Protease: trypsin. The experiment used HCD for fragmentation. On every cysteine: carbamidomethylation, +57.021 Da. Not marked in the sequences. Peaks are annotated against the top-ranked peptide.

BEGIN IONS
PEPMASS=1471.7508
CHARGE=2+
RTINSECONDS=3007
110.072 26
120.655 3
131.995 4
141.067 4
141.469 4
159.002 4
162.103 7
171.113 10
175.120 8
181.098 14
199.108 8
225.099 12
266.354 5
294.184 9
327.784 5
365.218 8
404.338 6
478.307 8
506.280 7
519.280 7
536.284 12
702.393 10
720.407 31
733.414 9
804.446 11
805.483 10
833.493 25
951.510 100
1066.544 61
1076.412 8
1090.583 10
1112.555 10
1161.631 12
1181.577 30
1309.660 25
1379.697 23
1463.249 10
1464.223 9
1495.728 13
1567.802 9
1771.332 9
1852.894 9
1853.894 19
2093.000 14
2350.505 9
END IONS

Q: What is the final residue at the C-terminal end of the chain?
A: That is arginine (R).

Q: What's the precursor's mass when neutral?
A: That works out to 2941.487 Da: (m/z − 1.00728) × 2.

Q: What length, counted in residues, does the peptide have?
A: Residue count: 26.

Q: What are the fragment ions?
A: 175.12 = y1 | 506.28 = y4 | 733.41 = y6 | 804.45 = y7 | 951.51 = y8 | 1066.54 = y9 | 1181.58 = y10 | 1309.66 = y11 | 1495.73 = y12 | 1852.89 = y16 | 1379.70 = y24²⁺ | 720.41 = b7 | 833.49 = b8 | 1090.58 = b10 | 1161.63 = b11 | 2093.00 = y18-NH3 | 365.22 = b4-H2O | 478.31 = b5-H2O | 702.39 = b7-H2O | 1463.25 = parent-NH3²⁺ | 171.11 = int. PT-CO | 181.10 = int. PT-H2O | 199.11 = int. PT | 225.10 = int. SH | 536.28 = int. PTLSH | 110.07 = Imm-H | 1853.89 = y16 iso1

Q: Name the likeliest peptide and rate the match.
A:
- ALPTLSHIQEAQSAWKDDFALNSMLR | confident

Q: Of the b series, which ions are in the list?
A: b7, b8, b10 and b11.